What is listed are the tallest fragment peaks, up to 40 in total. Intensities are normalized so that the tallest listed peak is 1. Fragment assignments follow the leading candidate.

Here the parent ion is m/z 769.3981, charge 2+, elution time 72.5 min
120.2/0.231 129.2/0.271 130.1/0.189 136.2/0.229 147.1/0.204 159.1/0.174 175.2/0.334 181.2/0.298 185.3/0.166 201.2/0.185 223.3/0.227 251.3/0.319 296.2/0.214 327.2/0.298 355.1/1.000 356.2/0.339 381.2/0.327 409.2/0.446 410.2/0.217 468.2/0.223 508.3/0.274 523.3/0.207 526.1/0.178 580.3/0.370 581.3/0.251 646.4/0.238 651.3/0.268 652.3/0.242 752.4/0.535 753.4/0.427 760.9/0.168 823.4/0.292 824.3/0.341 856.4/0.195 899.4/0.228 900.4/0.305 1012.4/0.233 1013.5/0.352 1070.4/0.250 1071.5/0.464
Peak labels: no ion series assigned
Likeliest peptide: no confident match

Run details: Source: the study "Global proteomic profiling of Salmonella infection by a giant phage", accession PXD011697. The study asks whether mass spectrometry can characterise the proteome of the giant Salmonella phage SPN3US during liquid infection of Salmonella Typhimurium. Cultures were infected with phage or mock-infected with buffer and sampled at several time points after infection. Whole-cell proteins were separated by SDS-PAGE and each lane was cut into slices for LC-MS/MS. Proteins were cut into peptides with trypsin. Spectra were acquired on Orbitrap Fusion Lumos. The fragment scans are low resolution (about ±0.5 m/z).